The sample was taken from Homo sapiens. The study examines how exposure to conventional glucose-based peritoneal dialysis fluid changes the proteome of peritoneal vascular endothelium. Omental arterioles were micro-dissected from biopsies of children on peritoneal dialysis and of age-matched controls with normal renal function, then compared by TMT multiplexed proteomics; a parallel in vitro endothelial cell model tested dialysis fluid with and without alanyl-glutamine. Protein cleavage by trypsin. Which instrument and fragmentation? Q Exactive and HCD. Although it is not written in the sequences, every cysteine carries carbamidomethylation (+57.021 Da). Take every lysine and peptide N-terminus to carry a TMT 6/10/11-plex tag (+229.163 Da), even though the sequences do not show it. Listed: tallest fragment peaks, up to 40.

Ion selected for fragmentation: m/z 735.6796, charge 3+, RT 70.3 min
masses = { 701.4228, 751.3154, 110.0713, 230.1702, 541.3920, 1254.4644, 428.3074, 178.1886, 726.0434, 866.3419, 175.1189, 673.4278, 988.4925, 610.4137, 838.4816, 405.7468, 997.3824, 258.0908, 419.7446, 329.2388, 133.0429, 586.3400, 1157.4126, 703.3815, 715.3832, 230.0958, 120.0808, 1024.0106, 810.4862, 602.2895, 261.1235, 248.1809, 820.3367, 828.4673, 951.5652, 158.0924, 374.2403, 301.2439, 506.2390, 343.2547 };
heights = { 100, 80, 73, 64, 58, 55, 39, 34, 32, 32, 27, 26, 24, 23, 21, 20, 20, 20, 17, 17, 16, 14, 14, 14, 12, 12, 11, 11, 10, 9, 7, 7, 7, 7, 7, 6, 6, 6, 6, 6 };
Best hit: VVICHLPCMN(+0.98)GGQCSSR - 99%
PTMs: deamidation on N10; Chemical formula: C86[13C]4H150N27[15N]O28S4; Precursor error: +0.4 ppm; Share of listed intensity explained: 74%; Backbone bonds with an ion: 11 of 16; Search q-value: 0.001; Species: Homo sapiens; Residues whose order the peaks leave open: G11-S16
Peak annotations: {"y1": 175.1189, "y7": 751.3154, "y8": 866.3419, "y9": 997.3824, "y10": 1157.4126, "y11": 1254.4644, "b1": 329.2388, "b2": 428.3074, "b3": 541.3920, "b4": 701.4228, "b5": 838.4816, "b5^2+": 419.7446, "b6": 951.5652, "y1-NH3": 158.0924, "a1": 301.2439, "a4": 673.4278, "a5": 810.4862, "int. PC-CO": 230.0958, "int. PC": 258.0908, "Imm-H": 110.0713, "Imm-C(cam)": 133.0429, "tag ion": 230.1702}